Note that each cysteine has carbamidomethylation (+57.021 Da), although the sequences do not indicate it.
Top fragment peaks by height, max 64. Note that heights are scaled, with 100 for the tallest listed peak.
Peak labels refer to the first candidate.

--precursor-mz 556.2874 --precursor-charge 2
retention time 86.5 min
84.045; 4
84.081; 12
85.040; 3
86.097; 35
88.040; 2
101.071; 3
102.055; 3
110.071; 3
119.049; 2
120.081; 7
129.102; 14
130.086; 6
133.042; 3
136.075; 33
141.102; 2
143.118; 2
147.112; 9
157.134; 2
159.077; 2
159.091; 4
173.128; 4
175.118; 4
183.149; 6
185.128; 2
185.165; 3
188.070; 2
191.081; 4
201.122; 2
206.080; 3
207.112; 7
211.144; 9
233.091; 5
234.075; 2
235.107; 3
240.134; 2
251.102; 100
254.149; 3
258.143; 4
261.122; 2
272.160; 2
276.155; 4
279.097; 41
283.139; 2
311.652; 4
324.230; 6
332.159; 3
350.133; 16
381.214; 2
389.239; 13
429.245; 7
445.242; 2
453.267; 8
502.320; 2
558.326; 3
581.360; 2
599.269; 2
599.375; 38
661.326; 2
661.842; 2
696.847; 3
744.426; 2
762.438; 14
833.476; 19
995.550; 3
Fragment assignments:
- y1, 147.112
- y2, 276.155
- y3, 389.239
- y4, 502.320
- y5, 599.375
- y6, 762.438
- y7, 833.476
- b2, 279.097
- b3, 350.133
- y1-H2O, 129.102
- y1-NH3, 130.086
- y2-H2O, 258.143
- y5-H2O, 581.360
- y6-H2O, 744.426
- a1, 88.040
- a2, 251.102
- PI-CO internal, 183.149
- YA-CO internal, 207.112
- PI internal, 211.144
- YA internal, 235.107
- YP internal, 261.122
- PIL internal, 324.230
- AYP internal, 332.159
- AYPI internal, 445.242
- PILE internal, 453.267
- Imm-E-H2O, 84.045
- Imm-K-NH3, 84.081
- Imm-L/I, 86.097
- Imm-E, 102.055
- Imm-Y, 136.075
Proposed peptide: DYAYPILEK
Estimated confidence: 0.99
Mods: none | Formula: C53H78N10O16 | Monoisotopic mass: 1110.5597 Da | Error: +0.5 ppm | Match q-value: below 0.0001 | Taxon: Bacillus atrophaeus | Neutral mass: 1110.560 Da

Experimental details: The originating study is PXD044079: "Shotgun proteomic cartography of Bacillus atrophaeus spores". The sample was taken from Bacillus atrophaeus ATCC 9372. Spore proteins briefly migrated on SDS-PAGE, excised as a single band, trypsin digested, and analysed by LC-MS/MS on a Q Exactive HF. Conditions of this sample: strain: ATCC 9372; material: spores; extract: SDS-PAGE single band, trypsin digest. The protease used was trypsin. Instrument for these spectra: Q Exactive HF.